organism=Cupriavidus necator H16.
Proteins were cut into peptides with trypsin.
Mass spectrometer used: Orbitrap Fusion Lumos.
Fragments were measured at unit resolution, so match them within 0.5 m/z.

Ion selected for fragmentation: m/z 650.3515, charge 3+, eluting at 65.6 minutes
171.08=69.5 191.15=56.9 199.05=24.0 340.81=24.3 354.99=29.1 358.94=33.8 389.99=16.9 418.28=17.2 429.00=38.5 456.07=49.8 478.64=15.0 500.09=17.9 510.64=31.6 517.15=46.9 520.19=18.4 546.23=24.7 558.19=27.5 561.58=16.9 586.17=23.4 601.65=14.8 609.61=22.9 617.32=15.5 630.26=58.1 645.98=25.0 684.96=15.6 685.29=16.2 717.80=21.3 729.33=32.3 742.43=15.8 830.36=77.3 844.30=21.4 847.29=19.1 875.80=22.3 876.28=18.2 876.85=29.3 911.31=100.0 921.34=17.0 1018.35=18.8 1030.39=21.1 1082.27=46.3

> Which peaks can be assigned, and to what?
830.36: y7
171.08: a2
630.26: y5
517.15: y4
729.33: y6
510.64: b9^2+
340.81: b9^3+
199.05: b2
875.80: y15^2+
1030.39: y9
500.09: y4-NH3
617.32: y16^3+
601.65: b11-H2O^2+

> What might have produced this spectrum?
VVSDKM(+15.99)DKTVTVLVENR
Probability correct: 99%

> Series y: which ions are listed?
y4, y5, y6, y7, y9, y15 and y16.

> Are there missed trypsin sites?
Yes: after K5 and K8 (2 in all).

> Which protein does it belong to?
Small ribosomal subunit protein uS17 (rpsQ, Q0K628), residues 19 to 35.

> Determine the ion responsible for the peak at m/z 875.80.
The peak at m/z 875.80 is the ion y15^2+, which here means the last 15 residues (SDKMDKTVTVLVENR), charge 2+.